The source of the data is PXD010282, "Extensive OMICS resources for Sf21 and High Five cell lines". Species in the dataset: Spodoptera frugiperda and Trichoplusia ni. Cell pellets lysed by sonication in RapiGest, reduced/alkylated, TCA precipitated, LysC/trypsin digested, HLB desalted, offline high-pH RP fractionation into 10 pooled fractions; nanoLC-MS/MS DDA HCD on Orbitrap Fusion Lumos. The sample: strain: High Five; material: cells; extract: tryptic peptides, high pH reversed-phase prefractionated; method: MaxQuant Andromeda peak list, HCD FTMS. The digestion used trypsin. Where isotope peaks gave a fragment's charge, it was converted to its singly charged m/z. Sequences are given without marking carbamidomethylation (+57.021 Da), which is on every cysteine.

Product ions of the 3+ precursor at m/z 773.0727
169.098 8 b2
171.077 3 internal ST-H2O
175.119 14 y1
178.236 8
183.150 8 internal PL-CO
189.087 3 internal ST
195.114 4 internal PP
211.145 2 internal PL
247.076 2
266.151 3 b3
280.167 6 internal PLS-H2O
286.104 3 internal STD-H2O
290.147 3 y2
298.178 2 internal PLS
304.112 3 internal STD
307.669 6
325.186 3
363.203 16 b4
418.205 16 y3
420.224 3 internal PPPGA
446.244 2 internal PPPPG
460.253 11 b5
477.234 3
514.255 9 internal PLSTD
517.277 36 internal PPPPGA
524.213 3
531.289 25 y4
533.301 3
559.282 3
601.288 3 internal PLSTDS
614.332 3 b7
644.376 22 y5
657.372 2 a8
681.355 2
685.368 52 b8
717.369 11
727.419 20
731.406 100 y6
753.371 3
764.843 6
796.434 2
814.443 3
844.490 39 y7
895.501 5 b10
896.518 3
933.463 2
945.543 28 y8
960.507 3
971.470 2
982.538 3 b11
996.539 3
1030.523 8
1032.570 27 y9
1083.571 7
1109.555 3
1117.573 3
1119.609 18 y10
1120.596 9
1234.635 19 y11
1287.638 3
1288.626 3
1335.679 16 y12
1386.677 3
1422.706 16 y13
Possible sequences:
  PAPPPPGAPLSTDSSTISLLQDR [very high, 99%]
Mods: none | Formula: C101H165N27O35 | Theoretical neutral mass: 2316.1961 Da | Precursor error: +0.1 ppm | Matched intensity: 80% | Bonds covered: 19 of 22 | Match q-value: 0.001 | From protein: Coiled-coil and C2 domain-containing protein 1-like isoform X1 (LOC113508184, A0A7E5X3I3) | Residues: 117-139 | Observed mass: 2316.196 Da | Order taken from the database: P1-A2, P6-G7, P9-L10